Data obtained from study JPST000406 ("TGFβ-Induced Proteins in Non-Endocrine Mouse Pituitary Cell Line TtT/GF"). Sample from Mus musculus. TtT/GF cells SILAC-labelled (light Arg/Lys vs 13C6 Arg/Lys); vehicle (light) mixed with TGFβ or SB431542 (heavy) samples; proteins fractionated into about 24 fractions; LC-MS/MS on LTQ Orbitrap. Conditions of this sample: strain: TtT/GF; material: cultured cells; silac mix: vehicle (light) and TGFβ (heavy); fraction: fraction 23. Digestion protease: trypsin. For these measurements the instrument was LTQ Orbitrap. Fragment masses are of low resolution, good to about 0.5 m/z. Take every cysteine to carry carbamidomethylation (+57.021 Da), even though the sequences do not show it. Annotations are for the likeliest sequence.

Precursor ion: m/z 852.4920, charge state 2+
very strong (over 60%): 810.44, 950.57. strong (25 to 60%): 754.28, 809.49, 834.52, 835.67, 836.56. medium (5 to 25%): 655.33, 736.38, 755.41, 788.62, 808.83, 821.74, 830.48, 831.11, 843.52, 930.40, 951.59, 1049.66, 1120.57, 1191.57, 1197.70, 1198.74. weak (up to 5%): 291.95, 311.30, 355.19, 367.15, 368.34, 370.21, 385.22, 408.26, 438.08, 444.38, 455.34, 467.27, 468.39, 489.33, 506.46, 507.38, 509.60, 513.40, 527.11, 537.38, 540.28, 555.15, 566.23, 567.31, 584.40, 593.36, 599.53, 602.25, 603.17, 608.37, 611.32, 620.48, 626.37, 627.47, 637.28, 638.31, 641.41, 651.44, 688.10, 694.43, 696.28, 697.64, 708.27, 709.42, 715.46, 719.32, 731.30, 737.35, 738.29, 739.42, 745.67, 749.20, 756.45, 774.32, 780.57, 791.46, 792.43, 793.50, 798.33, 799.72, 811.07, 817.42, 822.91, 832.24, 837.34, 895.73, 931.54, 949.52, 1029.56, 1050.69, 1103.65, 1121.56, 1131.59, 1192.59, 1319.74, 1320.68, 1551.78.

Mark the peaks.
950.57 [y9 or b10], 754.28 [y7 or b8], 834.52 [b9-NH3], 1120.57 [y11], 1049.66 [y10], 736.38 [b8-H2O or y7-H2O], 843.52 [parent-H2O++], 655.33 [b7], 1191.57 [y12], 641.41 [y6], 637.28 [b7-H2O], 1050.69 [y10 M+1], 1319.74 [y13], 584.40 [b6], 1192.59 [y12 M+1], 513.40 [b5], 1121.56 [y11 M+1], 566.23 [b6-H2O], 1551.78 [b16], 385.22 [b4], 1320.68 [y13 M+1]

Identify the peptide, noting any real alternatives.
VTLAQAAVPVLCGSALK(+6) (0.99)

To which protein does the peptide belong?
Ribosome-releasing factor 2, mitochondrial (Gfm2, Q8R2Q4), residues 318 to 334.

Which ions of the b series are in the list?
b4, b5, b6, b7 and b16.